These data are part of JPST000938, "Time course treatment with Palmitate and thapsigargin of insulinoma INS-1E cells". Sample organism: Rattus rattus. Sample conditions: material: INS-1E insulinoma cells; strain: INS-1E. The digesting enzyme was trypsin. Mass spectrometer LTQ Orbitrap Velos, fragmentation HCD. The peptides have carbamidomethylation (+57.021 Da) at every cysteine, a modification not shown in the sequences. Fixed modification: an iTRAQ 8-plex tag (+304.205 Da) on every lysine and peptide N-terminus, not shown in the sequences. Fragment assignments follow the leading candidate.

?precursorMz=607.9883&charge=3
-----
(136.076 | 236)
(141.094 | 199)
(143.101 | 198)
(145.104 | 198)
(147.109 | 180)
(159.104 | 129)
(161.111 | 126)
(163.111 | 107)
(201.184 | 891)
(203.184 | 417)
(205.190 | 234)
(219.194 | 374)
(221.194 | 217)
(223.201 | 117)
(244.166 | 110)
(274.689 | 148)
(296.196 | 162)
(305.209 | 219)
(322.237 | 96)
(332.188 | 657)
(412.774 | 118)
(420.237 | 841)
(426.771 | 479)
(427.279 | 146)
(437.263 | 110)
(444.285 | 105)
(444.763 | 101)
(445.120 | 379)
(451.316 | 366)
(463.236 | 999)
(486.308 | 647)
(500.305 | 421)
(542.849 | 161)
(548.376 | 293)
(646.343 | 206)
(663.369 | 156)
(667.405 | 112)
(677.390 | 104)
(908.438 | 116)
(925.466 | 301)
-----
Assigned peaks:
* 463.24 = b5 2+
* 332.19 = b3 2+
* 451.32 = y1
* 925.47 = b5
* 548.38 = y2
* 305.21 = cleaved tag
* 646.34 = b3-NH3
* 663.37 = b3
* 274.69 = y2 2+
* 908.44 = b5-NH3
Hits:
1. RSDFDFSDPK 85%
Monoisotopic mass: 1820.9518 Da; Precursor mass error: -4.8 ppm; Intensity explained: 31%; Backbone bonds with an ion: 4 of 9; Observed mass: 1820.943 Da